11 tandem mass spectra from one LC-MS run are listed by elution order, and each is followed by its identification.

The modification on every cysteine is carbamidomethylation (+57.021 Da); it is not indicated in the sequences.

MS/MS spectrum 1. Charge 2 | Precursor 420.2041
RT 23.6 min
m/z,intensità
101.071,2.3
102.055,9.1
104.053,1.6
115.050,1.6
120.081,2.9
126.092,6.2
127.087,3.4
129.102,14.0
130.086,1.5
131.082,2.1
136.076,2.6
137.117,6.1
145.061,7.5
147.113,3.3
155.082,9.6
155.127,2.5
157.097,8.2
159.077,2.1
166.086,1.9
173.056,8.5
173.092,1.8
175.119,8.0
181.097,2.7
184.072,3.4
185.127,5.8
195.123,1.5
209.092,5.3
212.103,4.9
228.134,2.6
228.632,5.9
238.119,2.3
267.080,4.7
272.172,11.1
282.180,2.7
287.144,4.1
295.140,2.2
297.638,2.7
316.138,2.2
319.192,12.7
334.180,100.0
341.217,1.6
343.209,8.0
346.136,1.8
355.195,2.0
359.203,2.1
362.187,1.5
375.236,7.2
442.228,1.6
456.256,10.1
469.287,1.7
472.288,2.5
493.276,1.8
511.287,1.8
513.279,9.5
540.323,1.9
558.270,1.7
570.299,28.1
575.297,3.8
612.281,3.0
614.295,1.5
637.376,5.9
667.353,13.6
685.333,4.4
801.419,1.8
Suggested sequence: [+43.0058]-EPGGPSPR
Posterior probability: 99%
Ion assignments: 175.119 is y1; 272.172 is y2; 359.203 is y3; 456.256 is y4; 228.632 is y4 2+; 513.279 is y5; 570.299 is y6; 667.353 is y7; 334.180 is y7 2+; 173.056 is b1; 145.061 is a1; 115.050 is internal GG; 127.087 is internal PG-CO; 155.082 is internal PG; 212.103 is internal PGG; 102.055 is Imm-E

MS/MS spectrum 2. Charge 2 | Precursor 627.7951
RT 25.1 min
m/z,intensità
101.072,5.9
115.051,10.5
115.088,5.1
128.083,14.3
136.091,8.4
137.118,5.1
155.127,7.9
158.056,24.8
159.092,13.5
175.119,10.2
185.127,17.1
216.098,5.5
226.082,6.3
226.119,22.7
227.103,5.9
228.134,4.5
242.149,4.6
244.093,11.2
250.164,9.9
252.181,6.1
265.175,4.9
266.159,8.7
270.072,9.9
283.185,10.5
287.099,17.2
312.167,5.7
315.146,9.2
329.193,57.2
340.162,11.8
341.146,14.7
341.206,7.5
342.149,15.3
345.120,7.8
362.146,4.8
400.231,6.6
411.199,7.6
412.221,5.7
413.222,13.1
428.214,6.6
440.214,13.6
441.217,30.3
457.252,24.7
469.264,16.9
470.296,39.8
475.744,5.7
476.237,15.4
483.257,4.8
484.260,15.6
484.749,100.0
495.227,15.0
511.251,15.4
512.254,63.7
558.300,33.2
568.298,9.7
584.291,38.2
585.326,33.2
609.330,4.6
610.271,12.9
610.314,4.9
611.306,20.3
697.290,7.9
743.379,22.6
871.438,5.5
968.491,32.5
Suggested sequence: [+43.0058]-NEPQNATGAPGR
Posterior probability: 99%
Ion assignments: 175.119 is y1; 329.193 is y3; 400.231 is y4; 457.252 is y5; 558.300 is y6; 743.379 is y8; 871.438 is y9; 968.491 is y10; 484.749 is y10 2+; 158.056 is b1; 287.099 is b2; 697.290 is b6; 312.167 is y3-NH3; 475.744 is y10-H2O 2+; 476.237 is y10-NH3 2+; 270.072 is b2-NH3; 226.119 is internal GAP; 340.162 is internal PQN; 411.199 is internal PQNA; 101.072 is Imm-Q

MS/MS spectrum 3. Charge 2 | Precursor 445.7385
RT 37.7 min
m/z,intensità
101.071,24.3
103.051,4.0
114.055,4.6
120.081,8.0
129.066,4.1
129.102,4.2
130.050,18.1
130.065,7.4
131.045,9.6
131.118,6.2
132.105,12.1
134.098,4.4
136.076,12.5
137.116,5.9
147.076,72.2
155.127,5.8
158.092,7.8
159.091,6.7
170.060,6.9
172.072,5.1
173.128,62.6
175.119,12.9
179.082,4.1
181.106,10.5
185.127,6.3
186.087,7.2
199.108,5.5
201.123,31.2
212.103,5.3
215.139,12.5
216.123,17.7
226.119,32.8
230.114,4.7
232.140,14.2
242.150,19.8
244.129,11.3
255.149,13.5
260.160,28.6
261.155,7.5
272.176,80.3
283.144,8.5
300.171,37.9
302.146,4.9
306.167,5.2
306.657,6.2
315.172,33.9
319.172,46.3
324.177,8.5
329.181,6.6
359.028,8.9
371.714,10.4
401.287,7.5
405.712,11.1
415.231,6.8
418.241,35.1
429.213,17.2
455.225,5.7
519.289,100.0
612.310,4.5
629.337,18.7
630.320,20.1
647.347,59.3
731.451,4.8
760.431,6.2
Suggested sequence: [+43.0058]-SLQTVSGR
Posterior probability: 99%
Ion assignments: 175.119 is y1; 232.140 is y2; 319.172 is y3; 418.241 is y4; 519.289 is y5; 647.347 is y6; 324.177 is y6 2+; 760.431 is y7; 131.045 is b1; 244.129 is b2; 158.092 is y1-NH3; 302.146 is y3-NH3; 629.337 is y6-H2O; 630.320 is y6-NH3; 315.172 is y6-H2O 2+; 371.714 is y7-H2O 2+; 226.119 is b2-H2O; 455.225 is b4-H2O; 103.051 is a1; 173.128 is internal TV-CO; 201.123 is internal TV; 212.103 is internal QT-H2O; 230.114 is internal QT; 242.150 is internal LQ; 329.181 is internal QTV; 101.071 is Imm-Q

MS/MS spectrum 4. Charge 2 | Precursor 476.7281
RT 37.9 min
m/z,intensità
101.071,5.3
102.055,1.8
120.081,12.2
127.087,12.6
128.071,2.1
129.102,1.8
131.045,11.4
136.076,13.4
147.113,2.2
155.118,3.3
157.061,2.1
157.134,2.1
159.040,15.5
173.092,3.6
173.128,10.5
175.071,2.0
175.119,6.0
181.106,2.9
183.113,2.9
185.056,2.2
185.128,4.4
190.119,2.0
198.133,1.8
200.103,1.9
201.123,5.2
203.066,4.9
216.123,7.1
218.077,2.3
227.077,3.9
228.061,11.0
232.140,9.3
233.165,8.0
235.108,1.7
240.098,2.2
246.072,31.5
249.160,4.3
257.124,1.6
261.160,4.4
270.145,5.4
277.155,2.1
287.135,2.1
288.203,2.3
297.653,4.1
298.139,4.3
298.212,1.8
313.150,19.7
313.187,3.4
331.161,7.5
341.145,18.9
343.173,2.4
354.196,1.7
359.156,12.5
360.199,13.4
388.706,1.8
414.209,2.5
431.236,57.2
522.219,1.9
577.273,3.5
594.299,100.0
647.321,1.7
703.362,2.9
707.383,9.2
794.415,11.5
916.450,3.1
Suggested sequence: [+43.0058]-DSLYAQGR
Posterior probability: 99%
Ion assignments: 175.119 is y1; 232.140 is y2; 360.199 is y3; 431.236 is y4; 216.123 is y4 2+; 594.299 is y5; 297.653 is y5 2+; 707.383 is y6; 354.196 is y6 2+; 794.415 is y7; 159.040 is b1; 246.072 is b2; 359.156 is b3; 522.219 is b4; 343.173 is y3-NH3; 414.209 is y4-NH3; 577.273 is y5-NH3; 388.706 is y7-H2O 2+; 228.061 is b2-H2O; 341.145 is b3-H2O; 131.045 is a1; 218.077 is a2; 331.161 is a3; 173.128 is internal SL-CO; 183.113 is internal SL-H2O; 200.103 is internal AQ; 201.123 is internal SL; 235.108 is internal YA; 249.160 is internal LY-CO; 257.124 is internal AQG; 277.155 is internal LY; 101.071 is Imm-Q; 136.076 is Imm-Y

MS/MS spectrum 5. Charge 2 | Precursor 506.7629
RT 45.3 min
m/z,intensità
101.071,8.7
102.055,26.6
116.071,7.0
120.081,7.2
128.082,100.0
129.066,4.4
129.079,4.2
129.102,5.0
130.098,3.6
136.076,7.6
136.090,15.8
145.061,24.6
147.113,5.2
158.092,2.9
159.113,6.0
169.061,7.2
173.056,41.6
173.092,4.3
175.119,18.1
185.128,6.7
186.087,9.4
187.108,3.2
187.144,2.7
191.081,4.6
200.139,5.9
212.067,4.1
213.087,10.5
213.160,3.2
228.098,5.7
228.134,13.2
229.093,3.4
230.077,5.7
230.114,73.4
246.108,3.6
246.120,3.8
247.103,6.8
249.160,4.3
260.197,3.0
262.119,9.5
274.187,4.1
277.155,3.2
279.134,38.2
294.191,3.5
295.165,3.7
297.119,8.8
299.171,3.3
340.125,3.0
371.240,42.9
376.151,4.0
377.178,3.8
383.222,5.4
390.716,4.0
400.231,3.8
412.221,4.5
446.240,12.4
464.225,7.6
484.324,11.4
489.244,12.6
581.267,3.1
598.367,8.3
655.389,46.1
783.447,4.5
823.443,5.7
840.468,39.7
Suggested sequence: [+43.0058]-EGQGNLPVR
Posterior probability: 99%
Ion assignments: 175.119 is y1; 274.187 is y2; 371.240 is y3; 484.324 is y4; 598.367 is y5; 655.389 is y6; 783.447 is y7; 840.468 is y8; 173.056 is b1; 230.077 is b2; 158.092 is y1-NH3; 823.443 is y8-NH3; 412.221 is y8-NH3 2+; 212.067 is b2-H2O; 340.125 is b3-H2O; 145.061 is a1; 101.071 is Imm-Q; 102.055 is Imm-E

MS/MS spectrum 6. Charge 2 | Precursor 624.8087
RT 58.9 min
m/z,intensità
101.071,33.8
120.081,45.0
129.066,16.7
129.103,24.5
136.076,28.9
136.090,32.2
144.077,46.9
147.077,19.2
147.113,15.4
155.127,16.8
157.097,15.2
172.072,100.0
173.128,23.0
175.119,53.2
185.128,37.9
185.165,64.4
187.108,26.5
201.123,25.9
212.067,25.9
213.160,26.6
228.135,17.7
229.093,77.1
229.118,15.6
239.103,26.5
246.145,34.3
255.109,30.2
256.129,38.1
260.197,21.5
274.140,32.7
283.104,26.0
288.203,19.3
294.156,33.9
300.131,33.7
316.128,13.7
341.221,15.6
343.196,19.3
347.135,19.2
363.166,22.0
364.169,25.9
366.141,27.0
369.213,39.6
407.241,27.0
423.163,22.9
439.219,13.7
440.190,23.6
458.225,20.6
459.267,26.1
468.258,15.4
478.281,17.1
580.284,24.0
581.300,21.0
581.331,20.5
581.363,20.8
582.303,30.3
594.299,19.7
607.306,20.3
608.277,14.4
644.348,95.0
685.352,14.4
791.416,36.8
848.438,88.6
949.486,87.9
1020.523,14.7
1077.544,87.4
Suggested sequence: [+43.0058]-QGATGFGQGNIR
Posterior probability: 99%
Ion assignments: 175.119 is y1; 288.203 is y2; 459.267 is y4; 644.348 is y6; 791.416 is y7; 848.438 is y8; 949.486 is y9; 1020.523 is y10; 1077.544 is y11; 172.072 is b1; 229.093 is b2; 300.131 is b3; 212.067 is b2-NH3; 283.104 is b3-NH3; 440.190 is b5-H2O; 144.077 is a1; 129.066 is internal GA; 228.135 is internal NI; 363.166 is internal TGFG; 101.071 is Imm-Q; 120.081 is Imm-F

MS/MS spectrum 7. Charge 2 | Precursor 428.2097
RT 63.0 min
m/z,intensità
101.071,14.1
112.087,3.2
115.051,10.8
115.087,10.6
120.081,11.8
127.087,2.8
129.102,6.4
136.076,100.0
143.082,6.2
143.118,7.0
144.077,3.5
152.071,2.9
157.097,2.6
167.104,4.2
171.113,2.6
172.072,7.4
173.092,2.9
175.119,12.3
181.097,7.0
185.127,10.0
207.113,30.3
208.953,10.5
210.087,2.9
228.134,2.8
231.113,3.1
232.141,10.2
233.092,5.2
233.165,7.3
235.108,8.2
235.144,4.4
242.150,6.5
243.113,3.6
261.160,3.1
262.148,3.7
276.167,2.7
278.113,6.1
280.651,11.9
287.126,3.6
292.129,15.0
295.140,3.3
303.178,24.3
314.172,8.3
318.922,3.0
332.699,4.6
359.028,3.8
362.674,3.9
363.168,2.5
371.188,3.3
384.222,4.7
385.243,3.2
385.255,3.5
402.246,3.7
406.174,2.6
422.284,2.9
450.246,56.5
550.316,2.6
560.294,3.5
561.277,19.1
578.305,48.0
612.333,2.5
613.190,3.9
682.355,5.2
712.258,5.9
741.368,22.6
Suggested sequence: [+43.0058]-AYQFAGR
Posterior probability: 99%
Ion assignments: 175.119 is y1; 232.141 is y2; 303.178 is y3; 450.246 is y4; 578.305 is y5; 741.368 is y6; 371.188 is y6 2+; 115.051 is b1; 278.113 is b2; 406.174 is b3; 561.277 is y5-NH3; 362.674 is y6-NH3 2+; 292.129 is internal YQ; 101.071 is Imm-Q; 112.087 is Imm-R-NH3; 120.081 is Imm-F; 136.076 is Imm-Y

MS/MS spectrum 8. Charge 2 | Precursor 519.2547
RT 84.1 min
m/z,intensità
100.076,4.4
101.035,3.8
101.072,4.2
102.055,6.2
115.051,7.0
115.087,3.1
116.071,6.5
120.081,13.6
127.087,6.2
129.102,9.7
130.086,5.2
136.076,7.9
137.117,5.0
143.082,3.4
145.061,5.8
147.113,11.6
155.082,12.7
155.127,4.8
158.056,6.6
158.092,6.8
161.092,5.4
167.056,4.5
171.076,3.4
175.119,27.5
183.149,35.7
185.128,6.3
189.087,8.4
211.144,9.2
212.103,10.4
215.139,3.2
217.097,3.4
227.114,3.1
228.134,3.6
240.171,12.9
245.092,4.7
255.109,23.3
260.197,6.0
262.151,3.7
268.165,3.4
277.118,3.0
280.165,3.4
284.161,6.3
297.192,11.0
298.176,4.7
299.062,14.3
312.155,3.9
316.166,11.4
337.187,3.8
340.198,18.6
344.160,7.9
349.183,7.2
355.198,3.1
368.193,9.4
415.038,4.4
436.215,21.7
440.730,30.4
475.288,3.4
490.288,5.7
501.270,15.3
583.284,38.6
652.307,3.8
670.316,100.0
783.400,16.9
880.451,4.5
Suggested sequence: [+43.0058]-GGPISFSSSR
Posterior probability: 99%
Ion assignments: 175.119 is y1; 262.151 is y2; 349.183 is y3; 436.215 is y4; 583.284 is y5; 670.316 is y6; 783.400 is y7; 880.451 is y8; 440.730 is y8 2+; 101.035 is b1; 158.056 is b2; 255.109 is b3; 368.193 is b4; 158.092 is y1-NH3; 652.307 is y6-H2O; 227.114 is a3; 340.198 is a4; 127.087 is internal GP-CO; 155.082 is internal GP; 183.149 is internal PI-CO; 211.144 is internal PI; 268.165 is internal GPI; 280.165 is internal PIS-H2O; 298.176 is internal PIS; 355.198 is internal GPIS; 120.081 is Imm-F

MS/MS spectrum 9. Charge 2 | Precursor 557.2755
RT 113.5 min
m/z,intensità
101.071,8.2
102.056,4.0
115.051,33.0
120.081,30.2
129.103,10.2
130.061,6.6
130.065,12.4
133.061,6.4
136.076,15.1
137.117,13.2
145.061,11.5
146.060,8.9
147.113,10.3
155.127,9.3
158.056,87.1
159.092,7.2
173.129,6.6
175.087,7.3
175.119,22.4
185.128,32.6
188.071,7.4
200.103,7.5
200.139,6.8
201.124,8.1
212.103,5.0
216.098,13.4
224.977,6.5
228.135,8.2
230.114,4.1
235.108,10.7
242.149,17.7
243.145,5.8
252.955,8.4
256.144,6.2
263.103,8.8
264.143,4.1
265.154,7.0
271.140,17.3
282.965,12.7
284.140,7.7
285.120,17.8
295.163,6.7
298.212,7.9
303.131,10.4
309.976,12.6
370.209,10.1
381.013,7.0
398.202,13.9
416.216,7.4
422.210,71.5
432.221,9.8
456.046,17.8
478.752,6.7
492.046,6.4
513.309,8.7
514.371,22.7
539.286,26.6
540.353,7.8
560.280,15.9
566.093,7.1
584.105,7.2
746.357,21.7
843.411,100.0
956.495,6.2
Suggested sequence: [+43.0058]-NLPWQQER
Posterior probability: 99%
Ion assignments: 175.119 is y1; 432.221 is y3; 560.280 is y4; 746.357 is y5; 843.411 is y6; 422.210 is y6 2+; 956.495 is y7; 478.752 is y7 2+; 158.056 is b1; 271.140 is b2; 130.061 is a1; 243.145 is a2; 101.071 is Imm-Q; 102.056 is Imm-E; 159.092 is Imm-W

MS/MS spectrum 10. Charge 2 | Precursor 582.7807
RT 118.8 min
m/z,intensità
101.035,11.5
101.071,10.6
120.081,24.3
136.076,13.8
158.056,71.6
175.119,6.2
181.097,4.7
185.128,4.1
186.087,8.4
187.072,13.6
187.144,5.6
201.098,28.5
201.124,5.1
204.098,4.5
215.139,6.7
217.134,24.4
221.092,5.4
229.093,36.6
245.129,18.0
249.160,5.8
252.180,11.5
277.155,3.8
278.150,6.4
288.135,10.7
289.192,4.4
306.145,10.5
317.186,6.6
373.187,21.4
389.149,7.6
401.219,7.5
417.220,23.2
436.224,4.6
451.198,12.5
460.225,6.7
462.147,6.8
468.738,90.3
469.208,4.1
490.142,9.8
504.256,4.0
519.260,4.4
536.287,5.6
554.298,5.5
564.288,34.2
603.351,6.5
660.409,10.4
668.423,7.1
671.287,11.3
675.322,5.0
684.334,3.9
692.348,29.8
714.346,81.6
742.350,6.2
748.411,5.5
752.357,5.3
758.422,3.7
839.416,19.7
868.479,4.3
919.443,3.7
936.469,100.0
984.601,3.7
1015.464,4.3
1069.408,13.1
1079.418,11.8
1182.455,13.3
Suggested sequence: [+43.0058]-GGAPFQFGGQR
Posterior probability: 99%
Ion assignments: 175.119 is y1; 417.220 is y4; 564.288 is y5; 692.348 is y6; 839.416 is y7; 936.469 is y8; 468.738 is y8 2+; 504.256 is y9 2+; 101.035 is b1; 158.056 is b2; 229.093 is b3; 675.322 is y6-NH3; 919.443 is y8-NH3; 460.225 is y8-NH3 2+; 201.098 is a3; 186.087 is internal GQ; 217.134 is internal PF-CO; 245.129 is internal PF; 373.187 is internal PFQ; 101.071 is Imm-Q; 120.081 is Imm-F

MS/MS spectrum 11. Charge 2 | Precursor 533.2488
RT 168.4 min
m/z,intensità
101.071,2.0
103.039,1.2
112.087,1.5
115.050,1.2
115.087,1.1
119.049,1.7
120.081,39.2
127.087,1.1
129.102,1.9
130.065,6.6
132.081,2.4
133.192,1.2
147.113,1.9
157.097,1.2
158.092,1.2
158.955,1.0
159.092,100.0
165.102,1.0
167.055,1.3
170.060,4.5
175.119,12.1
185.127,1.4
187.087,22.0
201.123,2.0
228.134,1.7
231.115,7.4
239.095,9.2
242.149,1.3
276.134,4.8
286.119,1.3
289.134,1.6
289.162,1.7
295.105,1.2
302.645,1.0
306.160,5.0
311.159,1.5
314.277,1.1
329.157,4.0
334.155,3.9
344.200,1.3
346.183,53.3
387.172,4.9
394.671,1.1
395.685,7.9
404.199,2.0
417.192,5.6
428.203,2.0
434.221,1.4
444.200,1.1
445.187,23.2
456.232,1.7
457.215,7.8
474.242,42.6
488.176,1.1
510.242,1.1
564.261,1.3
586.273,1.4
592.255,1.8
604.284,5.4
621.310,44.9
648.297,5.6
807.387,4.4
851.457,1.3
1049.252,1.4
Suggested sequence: [-17.0265]-QFWFQGNR
Posterior probability: 99%
Ion assignments: 175.119 is y1; 289.162 is y2; 346.183 is y3; 474.242 is y4; 621.310 is y5; 311.159 is y5 2+; 807.387 is y6; 404.199 is y6 2+; 445.187 is b3; 592.255 is b4; 158.092 is y1-NH3; 329.157 is y3-NH3; 456.232 is y4-H2O; 457.215 is y4-NH3; 604.284 is y5-NH3; 302.645 is y5-NH3 2+; 395.685 is y6-NH3 2+; 231.115 is a2; 417.192 is a3; 564.261 is a4; 276.134 is internal FQ; 306.160 is internal FW-CO; 334.155 is internal FW; 101.071 is Imm-Q; 112.087 is Imm-R-NH3; 120.081 is Imm-F; 159.092 is Imm-W

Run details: The sample was prepared from Homo sapiens. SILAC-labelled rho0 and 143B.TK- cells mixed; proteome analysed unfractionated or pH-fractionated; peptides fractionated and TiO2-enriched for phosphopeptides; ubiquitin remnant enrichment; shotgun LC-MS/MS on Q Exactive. The sample: material: cells; strain: 143B.TK- and its rho0 derivative (mixed); method: SILAC labelling, Q Exactive; silac mix: rho0 cells versus parental 143B.TK- cells. Proteolysis was carried out with trypsin. The data were collected using HCD fragmentation.